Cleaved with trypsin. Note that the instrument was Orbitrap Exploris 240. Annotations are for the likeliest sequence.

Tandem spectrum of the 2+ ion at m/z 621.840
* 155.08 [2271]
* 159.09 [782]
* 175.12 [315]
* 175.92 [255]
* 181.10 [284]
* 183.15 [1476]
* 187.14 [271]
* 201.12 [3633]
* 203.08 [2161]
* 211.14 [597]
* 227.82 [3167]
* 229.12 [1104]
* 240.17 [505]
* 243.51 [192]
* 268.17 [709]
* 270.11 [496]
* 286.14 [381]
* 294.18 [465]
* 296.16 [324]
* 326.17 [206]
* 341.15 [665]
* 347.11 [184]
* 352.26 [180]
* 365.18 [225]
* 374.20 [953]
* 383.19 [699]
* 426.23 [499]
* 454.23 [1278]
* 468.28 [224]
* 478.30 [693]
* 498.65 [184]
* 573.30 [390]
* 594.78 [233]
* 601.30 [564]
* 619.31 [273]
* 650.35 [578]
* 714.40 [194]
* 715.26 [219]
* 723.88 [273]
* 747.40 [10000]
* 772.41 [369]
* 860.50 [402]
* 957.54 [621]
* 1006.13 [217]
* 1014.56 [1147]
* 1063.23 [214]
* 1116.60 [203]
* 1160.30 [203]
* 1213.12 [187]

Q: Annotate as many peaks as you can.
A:
294.18 → y2+ +FK
478.30 → y4+ +AL
747.40 → y7+ +PGD
374.20 → y7++
860.50 → y8+ +L
957.54 → y9+ +P
1014.56 → y10+ +G
229.12 → b2+ +DL
286.14 → b3+ +G
383.19 → b4+ +P
650.35 → b7+ +LPG
365.18 → b4-H2O+
201.12 → a2+
155.08 → int(GP)
183.15 → int(PL-CO)
211.14 → int(PL)
268.17 → int(LGP)
270.11 → int(PGD)
341.15 → int(PGDA)
454.23 → int(PGDAL)
601.30 → int(PGDALF)

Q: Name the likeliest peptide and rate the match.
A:
  DLGPLPGDALFK (confidence 99%)

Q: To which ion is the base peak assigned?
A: The m/z 747.40 peak is y7+, meaning the last 7 residues (PGDALFK), charge 1+.